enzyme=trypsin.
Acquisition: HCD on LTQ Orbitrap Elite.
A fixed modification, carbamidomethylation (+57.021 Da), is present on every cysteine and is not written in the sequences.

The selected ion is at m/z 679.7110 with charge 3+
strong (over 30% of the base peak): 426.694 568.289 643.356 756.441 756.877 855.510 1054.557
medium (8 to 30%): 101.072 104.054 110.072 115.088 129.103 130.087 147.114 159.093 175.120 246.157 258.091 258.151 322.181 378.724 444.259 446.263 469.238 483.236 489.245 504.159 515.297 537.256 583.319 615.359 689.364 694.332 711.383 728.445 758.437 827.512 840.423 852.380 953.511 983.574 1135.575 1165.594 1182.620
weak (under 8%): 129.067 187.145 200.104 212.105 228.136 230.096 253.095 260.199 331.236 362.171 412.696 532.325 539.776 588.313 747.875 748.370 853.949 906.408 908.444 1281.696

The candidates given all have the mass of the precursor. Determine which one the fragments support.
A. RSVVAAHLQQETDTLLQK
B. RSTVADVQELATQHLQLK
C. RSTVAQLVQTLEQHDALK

Best fit: C
Matched b and y ion counts: 1 for A, 5 for B and 21 for C.

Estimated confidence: almost certain
Fragment ions:
147.114: y1
260.199: y2
331.236: y3
446.263: y4
583.319: y5
711.383: y6
840.423: y7
953.511: y8
1054.557: y9
1182.620: y10
1281.696: y11
444.259: b4
515.297: b5
258.151: b5++
643.356: b6
322.181: b6++
756.441: b7
378.724: b7++
855.510: b8
983.574: b9
853.949: b15++
129.103: y1-H2O
130.087: y1-NH3
1165.594: y10-NH3
615.359: a6
728.445: a7
827.512: a8
200.104: internal-AQ
228.136: internal-VQ
253.095: internal-HD
101.072: immonium Q
110.072: immonium H